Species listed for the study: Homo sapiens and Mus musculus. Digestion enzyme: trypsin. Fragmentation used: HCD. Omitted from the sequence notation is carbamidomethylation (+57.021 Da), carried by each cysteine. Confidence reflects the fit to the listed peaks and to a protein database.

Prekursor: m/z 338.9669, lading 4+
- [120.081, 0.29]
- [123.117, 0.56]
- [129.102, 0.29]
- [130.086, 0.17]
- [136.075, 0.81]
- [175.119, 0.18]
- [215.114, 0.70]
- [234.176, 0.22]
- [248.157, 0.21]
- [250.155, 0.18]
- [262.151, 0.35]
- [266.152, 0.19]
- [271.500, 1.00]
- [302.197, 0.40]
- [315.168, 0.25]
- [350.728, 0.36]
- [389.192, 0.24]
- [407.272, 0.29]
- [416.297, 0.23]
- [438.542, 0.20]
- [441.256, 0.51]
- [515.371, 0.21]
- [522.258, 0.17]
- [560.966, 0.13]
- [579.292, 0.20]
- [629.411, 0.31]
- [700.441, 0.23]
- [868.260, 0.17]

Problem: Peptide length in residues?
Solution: The peptide has 12 residues.

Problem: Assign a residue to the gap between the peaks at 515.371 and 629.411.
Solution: The gap amounts to 114.040; the matching residue is asparagine (N) at residue mass 114.043.

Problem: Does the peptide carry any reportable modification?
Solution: No, nothing to report.

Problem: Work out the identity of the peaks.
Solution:
ion	m/z
y(3)	416.30
y(4)	515.37
y(5)	629.41
y(6)	700.44
y(6)(2+)	350.73
y(7)(2+)	407.27
b(4)	441.26
y(1)-H2O	129.10
y(1)-NH3	130.09
b(5)-NH3(2+)	262.15

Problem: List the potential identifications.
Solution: GRLNVLANVIRK, 99%

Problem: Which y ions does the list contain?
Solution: y3, y4, y5, y6 and y7.

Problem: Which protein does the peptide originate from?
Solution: 2-oxoglutarate dehydrogenase-like, mitochondrial (OGDHL, Q9ULD0, Homo sapiens), residues 300 to 311 (other genes whose proteins hold it: 3).

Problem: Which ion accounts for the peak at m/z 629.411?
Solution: Peak m/z 629.411 -> y(5): the last 5 residues (NVIRK), charge 1+.